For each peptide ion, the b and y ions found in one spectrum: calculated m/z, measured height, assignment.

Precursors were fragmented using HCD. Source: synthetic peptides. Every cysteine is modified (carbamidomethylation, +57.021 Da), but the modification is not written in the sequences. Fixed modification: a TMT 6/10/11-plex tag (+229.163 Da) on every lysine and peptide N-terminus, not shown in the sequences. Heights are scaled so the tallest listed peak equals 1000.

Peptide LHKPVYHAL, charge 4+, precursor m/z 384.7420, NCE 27
```
1. 132.102=90 [y1]
2. 203.139=80 [y2]
3. 240.660=740 [b2²⁺]
4. 279.862=150 [b3³⁺]
5. 312.213=20 [b4³⁺]
6. 340.198=150 [y3]
7. 343.254=390 [b1]
8. 345.236=110 [b5³⁺]
9. 350.195=430 [y6²⁺]
10. 399.590=50 [b6³⁺]
11. 419.289=1000 [b3²⁺]
12. 445.276=110 [b7³⁺]
13. 467.816=10 [b4²⁺]
14. 468.955=30 [b8³⁺]
15. 480.313=100 [b2]
16. 503.261=130 [y4]
17. 517.350=170 [b5²⁺]
18. 528.824=30 [y7²⁺]
19. 598.881=380 [b6²⁺]
20. 602.330=80 [y5]
21. 699.382=220 [y6]
```

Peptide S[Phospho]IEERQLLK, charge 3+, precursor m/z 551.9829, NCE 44
```
1. 376.276=1000 [y1]
2. 397.169=190 [b1]
3. 443.805=230 [y5²⁺]
4. 462.723=40 [b5²⁺]
5. 489.360=750 [y2]
6. 508.327=420 [y6²⁺]
7. 510.253=30 [b2]
8. 572.848=100 [y7²⁺]
9. 602.444=310 [y3]
10. 629.390=80 [y8²⁺]
11. 639.295=130 [b3]
12. 730.502=200 [y4]
13. 768.338=30 [b4]
```

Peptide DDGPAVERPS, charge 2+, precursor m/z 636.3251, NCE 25
```
1. 203.103=190 [y2]
2. 345.197=180 [b1]
3. 359.204=120 [y3]
4. 460.224=1000 [b2]
5. 535.277=930 [b8²⁺]
6. 583.804=60 [b9²⁺]
7. 685.335=100 [b5]
8. 784.404=90 [b6]
9. 812.426=790 [y8]
10. 913.446=130 [b7]
11. 927.453=120 [y9]
```

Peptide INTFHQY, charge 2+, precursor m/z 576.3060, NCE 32
```
1. 182.081=50 [y1]
2. 310.140=230 [y2]
3. 343.254=70 [b1]
4. 421.740=710 [b5²⁺]
5. 447.199=200 [y3]
6. 457.297=70 [b2]
7. 485.769=1000 [b6²⁺]
8. 558.345=350 [b3]
9. 705.413=960 [b4]
10. 809.358=10 [y6]
11. 842.472=470 [b5]
```

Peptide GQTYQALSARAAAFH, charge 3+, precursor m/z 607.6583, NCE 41
```
1. 156.077=1000 [y1]
2. 287.192=80 [b1]
3. 303.145=90 [y2]
4. 374.182=20 [y3]
5. 415.250=190 [b2]
6. 445.219=20 [y4]
7. 472.259=50 [y9²⁺]
8. 516.298=360 [b3]
9. 653.359=80 [b10²⁺]
10. 679.361=150 [b4]
11. 688.878=40 [b11²⁺]
12. 724.396=130 [b12²⁺]
13. 743.395=20 [y7]
14. 759.915=80 [b13²⁺]
15. 807.420=120 [b5]
16. 830.427=70 [y8]
17. 833.449=20 [b14²⁺]
18. 878.457=100 [b6]
19. 943.511=40 [y9]
20. 991.541=40 [b7]
21. 1014.548=50 [y10]
22. 1078.573=10 [b8]
23. 1142.607=20 [y11]
```

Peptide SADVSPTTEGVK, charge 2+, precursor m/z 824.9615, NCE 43
```
1. 317.202=170 [b1]
2. 376.276=310 [y1]
3. 388.239=110 [b2]
4. 475.344=60 [y2]
5. 503.266=1000 [b3]
6. 532.366=190 [y3]
7. 602.335=200 [b4]
8. 689.367=170 [b5]
9. 762.456=50 [y5]
10. 786.419=10 [b6]
11. 863.504=20 [y6]
12. 887.467=20 [b7]
13. 960.556=80 [y7]
14. 1047.588=40 [y8]
15. 1117.557=20 [b9]
16. 1146.657=10 [y9]
17. 1174.579=20 [b10]
```

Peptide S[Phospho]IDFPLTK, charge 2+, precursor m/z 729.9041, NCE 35
```
1. 344.234=20 [y4²⁺]
2. 376.276=550 [y1]
3. 397.169=370 [b1]
4. 477.323=300 [y2]
5. 510.253=20 [b2]
6. 590.407=80 [y3]
7. 625.280=410 [b3]
8. 687.460=1000 [y4]
9. 772.348=190 [b4]
10. 834.529=740 [y5]
11. 949.556=180 [y6]
12. 982.485=20 [b6]
13. 1062.640=130 [y7]
```

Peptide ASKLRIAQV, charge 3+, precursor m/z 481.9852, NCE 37
```
1. 118.086=222 [y1]
2. 246.145=111 [y2]
3. 301.207=167 [b1]
4. 317.182=28 [y3]
5. 373.252=1000 [b3²⁺]
6. 388.239=56 [b2]
7. 429.794=556 [b4²⁺]
8. 507.845=139 [b5²⁺]
9. 528.858=56 [y7²⁺]
10. 564.387=56 [b6²⁺]
11. 572.374=278 [y8²⁺]
12. 586.367=222 [y5]
13. 599.905=306 [b7²⁺]
14. 663.935=56 [b8²⁺]
15. 699.451=56 [y6]
```

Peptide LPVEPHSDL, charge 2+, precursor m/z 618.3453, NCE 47
```
1. 132.102=20 [y1]
2. 247.129=10 [y2]
3. 343.254=1000 [b1]
4. 440.307=170 [b2]
5. 471.220=60 [y4]
6. 539.375=430 [b3]
7. 568.273=20 [y5]
8. 668.418=570 [b4]
9. 765.471=20 [b5]
```

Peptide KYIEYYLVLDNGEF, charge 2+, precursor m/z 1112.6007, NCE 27
```
1. 166.086=10 [y1]
2. 295.129=10 [y2]
3. 352.150=10 [y3]
4. 466.193=30 [y4]
5. 581.220=30 [y5]
6. 587.428=40 [b1]
7. 694.304=100 [y6]
8. 716.418=860 [b7²⁺]
9. 750.491=30 [b2]
10. 765.952=1000 [b8²⁺]
11. 793.373=40 [y7]
12. 822.494=290 [b9²⁺]
13. 863.576=50 [b3]
14. 880.008=580 [b10²⁺]
15. 906.457=20 [y8]
16. 937.029=150 [b11²⁺]
17. 965.540=160 [b12²⁺]
18. 992.618=70 [b4]
19. 1030.061=290 [b13²⁺]
20. 1069.520=10 [y9]
21. 1155.681=60 [b5]
22. 1318.745=80 [b6]
23. 1431.829=100 [b7]
24. 1530.897=130 [b8]
25. 1643.981=30 [b9]
26. 1759.008=10 [b10]
```

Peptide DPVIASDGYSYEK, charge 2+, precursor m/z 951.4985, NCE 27
```
1. 345.197=1000 [b1]
2. 376.276=270 [y1]
3. 442.250=40 [b2]
4. 505.318=110 [y2]
5. 541.318=250 [b3]
6. 654.402=330 [b4]
7. 668.382=60 [y3]
8. 725.440=190 [b5]
9. 755.414=130 [y4]
10. 779.404=110 [y12²⁺]
11. 812.472=50 [b6]
12. 927.498=420 [b7]
13. 975.498=540 [y6]
14. 984.520=40 [b8]
15. 1090.525=110 [y7]
16. 1147.583=90 [b9]
17. 1177.557=220 [y8]
18. 1234.615=40 [b10]
19. 1248.595=350 [y9]
20. 1361.679=160 [y10]
21. 1397.679=30 [b11]
22. 1460.747=30 [y11]
23. 1526.721=80 [b12]
24. 1557.800=520 [y12]
```